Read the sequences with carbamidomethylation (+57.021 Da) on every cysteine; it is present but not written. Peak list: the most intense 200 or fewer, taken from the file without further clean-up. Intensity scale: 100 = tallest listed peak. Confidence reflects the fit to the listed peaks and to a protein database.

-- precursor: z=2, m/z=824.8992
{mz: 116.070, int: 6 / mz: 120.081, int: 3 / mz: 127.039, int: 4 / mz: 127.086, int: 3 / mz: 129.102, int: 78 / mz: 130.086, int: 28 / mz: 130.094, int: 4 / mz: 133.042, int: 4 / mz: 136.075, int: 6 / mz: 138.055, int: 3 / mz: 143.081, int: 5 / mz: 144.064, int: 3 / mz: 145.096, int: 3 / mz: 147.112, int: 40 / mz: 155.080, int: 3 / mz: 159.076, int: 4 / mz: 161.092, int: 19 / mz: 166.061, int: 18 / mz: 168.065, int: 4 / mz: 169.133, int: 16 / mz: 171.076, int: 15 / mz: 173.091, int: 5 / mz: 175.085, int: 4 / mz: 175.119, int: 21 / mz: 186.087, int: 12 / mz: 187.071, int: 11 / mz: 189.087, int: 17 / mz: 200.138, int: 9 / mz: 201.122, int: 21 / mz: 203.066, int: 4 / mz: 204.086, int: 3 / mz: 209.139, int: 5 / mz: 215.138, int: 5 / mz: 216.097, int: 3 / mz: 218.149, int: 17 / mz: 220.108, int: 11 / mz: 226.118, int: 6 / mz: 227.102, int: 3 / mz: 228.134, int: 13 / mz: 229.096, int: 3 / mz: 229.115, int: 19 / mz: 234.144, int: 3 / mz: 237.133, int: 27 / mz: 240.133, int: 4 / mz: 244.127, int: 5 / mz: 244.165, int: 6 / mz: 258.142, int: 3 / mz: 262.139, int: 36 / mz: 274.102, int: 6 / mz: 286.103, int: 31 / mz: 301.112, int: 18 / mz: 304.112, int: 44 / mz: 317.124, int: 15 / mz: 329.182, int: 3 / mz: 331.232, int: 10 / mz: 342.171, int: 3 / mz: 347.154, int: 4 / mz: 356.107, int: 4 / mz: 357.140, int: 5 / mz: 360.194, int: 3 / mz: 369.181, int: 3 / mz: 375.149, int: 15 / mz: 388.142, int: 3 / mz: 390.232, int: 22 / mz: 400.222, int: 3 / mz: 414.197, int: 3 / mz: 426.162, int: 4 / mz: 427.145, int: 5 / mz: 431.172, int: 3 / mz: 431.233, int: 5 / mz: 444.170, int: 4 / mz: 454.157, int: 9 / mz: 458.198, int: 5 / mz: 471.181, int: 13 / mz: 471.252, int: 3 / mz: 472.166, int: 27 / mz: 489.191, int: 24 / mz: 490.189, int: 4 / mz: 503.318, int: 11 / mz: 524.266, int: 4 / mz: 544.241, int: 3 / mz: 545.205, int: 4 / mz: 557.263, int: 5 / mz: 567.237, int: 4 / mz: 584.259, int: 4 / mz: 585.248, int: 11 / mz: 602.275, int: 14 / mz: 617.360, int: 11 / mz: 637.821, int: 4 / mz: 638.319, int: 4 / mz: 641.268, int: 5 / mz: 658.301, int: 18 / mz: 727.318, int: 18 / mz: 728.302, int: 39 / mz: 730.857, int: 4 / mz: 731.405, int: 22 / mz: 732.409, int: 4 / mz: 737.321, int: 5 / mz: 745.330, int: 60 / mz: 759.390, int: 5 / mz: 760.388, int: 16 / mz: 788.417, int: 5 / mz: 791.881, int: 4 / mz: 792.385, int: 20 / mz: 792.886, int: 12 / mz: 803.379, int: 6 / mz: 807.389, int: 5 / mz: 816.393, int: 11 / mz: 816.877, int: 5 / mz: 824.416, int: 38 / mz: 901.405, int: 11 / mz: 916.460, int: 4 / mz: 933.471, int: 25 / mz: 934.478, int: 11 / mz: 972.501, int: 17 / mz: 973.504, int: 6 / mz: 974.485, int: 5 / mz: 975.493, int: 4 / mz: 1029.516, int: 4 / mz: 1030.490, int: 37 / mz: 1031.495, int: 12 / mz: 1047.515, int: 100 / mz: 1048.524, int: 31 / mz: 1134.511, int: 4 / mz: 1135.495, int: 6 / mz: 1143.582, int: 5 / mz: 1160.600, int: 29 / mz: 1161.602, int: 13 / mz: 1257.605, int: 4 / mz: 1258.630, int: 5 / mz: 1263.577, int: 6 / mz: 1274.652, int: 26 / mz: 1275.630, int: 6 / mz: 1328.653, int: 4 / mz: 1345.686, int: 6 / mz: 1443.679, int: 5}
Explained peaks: y1-H2O (129.102); y1-NH3 (130.086); y1 (147.112); int. DA-CO (159.076); a2 (161.092); b2-H2O (171.076); int. AN (186.087); int. DA (187.071); b2 (189.087); int. NI-CO (200.138); int. SD (203.066); int. NI (228.134); y2-H2O (244.127); y2 (262.139); int. SDA (274.102); b3-H2O (286.103); int. DAN (301.112); b3 (304.112); int. NW[+15.9949] (317.124); a4 (347.154); b4-H2O (357.140); b4 (375.149); int. SDAN (388.142); y3 (390.232); int. DANI (414.197); b5-H2O (471.181); int. NLKD (471.252); b5-NH3 (472.166); b5 (489.191); y4 (503.318); y8²⁺ (524.266); int. NW[+15.9949]NN (545.205); b6-H2O (584.259); b6-NH3 (585.248); b6 (602.275); y5 (617.360); y10²⁺ (637.821); y10²⁺+i (638.319); y12²⁺ (730.857); y6 (731.405); y6+i (732.409); p-NH3²⁺ (816.393); y7 (933.471); y7+i (934.478); y8-H2O (1029.516); y8-NH3 (1030.490); y8-NH3+i (1031.495); y8 (1047.515); y8+i (1048.524); y9-NH3 (1143.582); y9 (1160.600); y9+i (1161.602); y10-NH3 (1257.605); y10 (1274.652); y11-NH3 (1328.653); y11 (1345.686); y12-NH3 (1443.679)
Call: TSDANINW[+15.9949]NNLKDK - fairly high, 90%
PTMs: oxidation on W8 | Molecular formula: C69H109N21O26 | Monoisotopic mass: 1647.7853 Da | Precursor mass error: -0.9 ppm | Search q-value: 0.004 | From protein: Serotransferrin (TF, Q29443) | Location: 457-470 | Observed mass: 1647.784 Da

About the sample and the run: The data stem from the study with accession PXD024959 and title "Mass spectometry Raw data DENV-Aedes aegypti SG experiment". Species in the dataset: Aedes aegypti and Dengue virus. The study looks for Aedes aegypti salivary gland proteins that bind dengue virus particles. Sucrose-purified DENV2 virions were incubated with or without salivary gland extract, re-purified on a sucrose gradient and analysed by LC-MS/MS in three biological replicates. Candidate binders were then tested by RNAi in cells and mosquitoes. Proteins were cut into peptides with trypsin.